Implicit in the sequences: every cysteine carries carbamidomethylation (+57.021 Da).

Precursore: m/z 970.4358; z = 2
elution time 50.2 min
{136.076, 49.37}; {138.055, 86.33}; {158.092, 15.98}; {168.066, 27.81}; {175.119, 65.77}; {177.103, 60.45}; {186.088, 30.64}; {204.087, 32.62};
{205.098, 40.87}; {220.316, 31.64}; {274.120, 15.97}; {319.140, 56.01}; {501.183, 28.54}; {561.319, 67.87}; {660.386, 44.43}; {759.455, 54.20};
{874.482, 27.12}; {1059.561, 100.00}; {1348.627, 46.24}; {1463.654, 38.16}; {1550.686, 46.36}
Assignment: GFNASDCEGQDVVCLLR, firm, 99%
Mods: only the fixed ones
Chemical formula: C79H126N24O29S2
Theoretical neutral mass: 1938.8564 Da
Matched intensity: 73%
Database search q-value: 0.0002
Protein match: Hexokinase-3 (HK3, F6Z3G9)
Protein's organism: Equus caballus
Ion assignments:
- y9, 1059.561
- y4, 561.319
- y1, 175.119
- a2, 177.103
- b3, 319.140
- y6, 759.455
- y13, 1550.686
- y11, 1348.627
- y5, 660.386
- b2, 205.098
- y12, 1463.654
- internal NA, 186.088
- y7, 874.482
- y1-NH3, 158.092
- internal CL, 274.120

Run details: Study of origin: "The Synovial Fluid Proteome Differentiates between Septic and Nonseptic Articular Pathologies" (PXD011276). Source organism: Equus caballus. Experimental condition: material: synovial fluid; health: healthy; collection: post mortem, abattoir; extract: ProteoMiner low-abundance protein enrichment, on-bead tryptic digest. The proteins underwent trypsin digestion. The instrument was Q Exactive.